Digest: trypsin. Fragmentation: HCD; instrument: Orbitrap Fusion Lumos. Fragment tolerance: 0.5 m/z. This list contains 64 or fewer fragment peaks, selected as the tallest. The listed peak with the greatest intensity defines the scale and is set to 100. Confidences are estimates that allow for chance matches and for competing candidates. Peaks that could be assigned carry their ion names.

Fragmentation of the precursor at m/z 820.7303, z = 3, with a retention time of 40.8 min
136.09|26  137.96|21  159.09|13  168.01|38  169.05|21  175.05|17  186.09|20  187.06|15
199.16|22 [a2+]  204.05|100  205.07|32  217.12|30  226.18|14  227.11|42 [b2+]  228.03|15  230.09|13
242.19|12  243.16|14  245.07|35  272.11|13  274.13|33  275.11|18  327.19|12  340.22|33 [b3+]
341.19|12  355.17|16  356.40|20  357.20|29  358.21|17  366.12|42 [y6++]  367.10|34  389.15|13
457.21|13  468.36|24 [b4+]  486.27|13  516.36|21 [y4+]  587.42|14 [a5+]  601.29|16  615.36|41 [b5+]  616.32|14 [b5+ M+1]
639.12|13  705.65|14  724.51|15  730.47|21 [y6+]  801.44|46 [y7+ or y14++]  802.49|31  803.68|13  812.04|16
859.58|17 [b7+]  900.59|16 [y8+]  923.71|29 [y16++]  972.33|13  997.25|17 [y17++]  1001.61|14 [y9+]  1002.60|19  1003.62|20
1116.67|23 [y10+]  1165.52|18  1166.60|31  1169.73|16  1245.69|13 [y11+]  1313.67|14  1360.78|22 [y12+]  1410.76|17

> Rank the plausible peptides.
1) PELQFPFLQDEDTVATLHECK [99%]

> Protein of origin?
2',3'-cyclic-nucleotide 3'-phosphodiesterase (Cnp, P16330), residues 30 to 50.